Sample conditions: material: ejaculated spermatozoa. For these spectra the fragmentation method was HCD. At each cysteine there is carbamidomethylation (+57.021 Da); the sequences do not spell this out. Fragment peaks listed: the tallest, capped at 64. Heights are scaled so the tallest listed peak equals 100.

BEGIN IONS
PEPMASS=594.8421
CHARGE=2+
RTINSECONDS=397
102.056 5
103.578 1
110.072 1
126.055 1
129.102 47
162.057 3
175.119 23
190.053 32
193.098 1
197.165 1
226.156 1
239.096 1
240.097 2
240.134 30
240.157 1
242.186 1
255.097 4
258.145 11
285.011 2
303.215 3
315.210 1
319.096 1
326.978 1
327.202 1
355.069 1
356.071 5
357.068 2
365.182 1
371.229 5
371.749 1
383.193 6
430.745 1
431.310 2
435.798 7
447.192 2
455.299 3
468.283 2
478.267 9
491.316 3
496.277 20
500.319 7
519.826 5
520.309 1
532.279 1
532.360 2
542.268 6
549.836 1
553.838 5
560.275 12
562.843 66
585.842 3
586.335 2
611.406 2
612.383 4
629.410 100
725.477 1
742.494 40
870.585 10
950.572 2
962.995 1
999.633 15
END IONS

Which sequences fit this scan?
- [Acetyl]-M[Oxidation]EKLPTKKR, 99%

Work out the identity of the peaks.
102.06 immonium E
162.06 a1
175.12 y1
190.05 b1
240.13 EK-H2O internal
242.19 KL internal
255.10 b2-CH4SO
258.15 EK internal
303.22 y2
315.21 y5^2
319.10 b2
327.20 PTK internal
371.23 EKL internal
371.75 y6^2
383.19 b3-CH4SO
431.31 y3
435.80 y7^2
447.19 b3
455.30 PTKK internal
468.28 EKLP internal
491.32 y8-H2O^2
496.28 b4-CH4SO
500.32 y8^2
532.28 a4
532.36 y4
542.27 b4-H2O
560.28 b4
562.84 precursor-CH4SO^2
585.84 precursor-H2O^2
586.34 precursor-NH3^2
611.41 y5-H2O
612.38 y5-NH3
629.41 y5
742.49 y6
870.59 y7
950.57 b8-CH4SO
999.63 y8

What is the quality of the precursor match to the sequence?
Since the calculated m/z is 594.8421, the error works out to 0.0 ppm.

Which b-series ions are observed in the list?
b1, b2, b3 and b4.